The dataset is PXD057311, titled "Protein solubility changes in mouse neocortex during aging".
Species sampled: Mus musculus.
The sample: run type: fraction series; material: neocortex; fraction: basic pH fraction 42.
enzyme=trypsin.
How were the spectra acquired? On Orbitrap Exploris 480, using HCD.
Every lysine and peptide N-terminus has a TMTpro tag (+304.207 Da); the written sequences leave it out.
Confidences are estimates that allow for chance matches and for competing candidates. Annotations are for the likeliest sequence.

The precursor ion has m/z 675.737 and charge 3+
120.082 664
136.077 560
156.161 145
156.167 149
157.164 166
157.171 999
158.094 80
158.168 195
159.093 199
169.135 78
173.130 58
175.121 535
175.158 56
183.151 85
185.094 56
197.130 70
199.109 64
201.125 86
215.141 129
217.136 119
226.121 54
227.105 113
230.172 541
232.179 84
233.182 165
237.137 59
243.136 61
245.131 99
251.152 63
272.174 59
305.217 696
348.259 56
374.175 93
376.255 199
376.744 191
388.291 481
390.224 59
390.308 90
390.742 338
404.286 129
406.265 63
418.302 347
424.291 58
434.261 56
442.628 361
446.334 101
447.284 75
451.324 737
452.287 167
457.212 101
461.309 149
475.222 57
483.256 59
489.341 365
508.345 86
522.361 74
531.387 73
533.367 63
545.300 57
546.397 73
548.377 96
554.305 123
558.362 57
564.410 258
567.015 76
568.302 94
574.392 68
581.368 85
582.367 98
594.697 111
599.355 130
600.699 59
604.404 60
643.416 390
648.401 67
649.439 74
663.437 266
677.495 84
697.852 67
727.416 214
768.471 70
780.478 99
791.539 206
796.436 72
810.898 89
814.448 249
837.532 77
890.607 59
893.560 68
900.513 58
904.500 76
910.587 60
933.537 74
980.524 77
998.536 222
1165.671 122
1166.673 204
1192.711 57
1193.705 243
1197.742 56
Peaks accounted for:
451.324 y1
564.410 y2
677.495 y3
791.539 y4
890.607 y5
452.287 b1
599.355 b2
727.416 b3
814.448 b4
998.536 b6
568.302 b7++
546.397 y2-H2O
796.436 b4-H2O
980.524 b6-H2O
424.291 a1
120.082 immonium F
305.217 whole tag
Putative peptide: FFQSPSHVNLLK (near certain)
Mods: only the fixed ones
Molecular formula: C83[13C]14H151N19[15N]4O23
Intensity explained: 25%
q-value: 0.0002
Protein match: Ectopic P granules protein 5 homolog (Epg5, Q80TA9)
Location: 1332-1343
Organism: Mus musculus
Order not fixed by the main ion series: P5-S6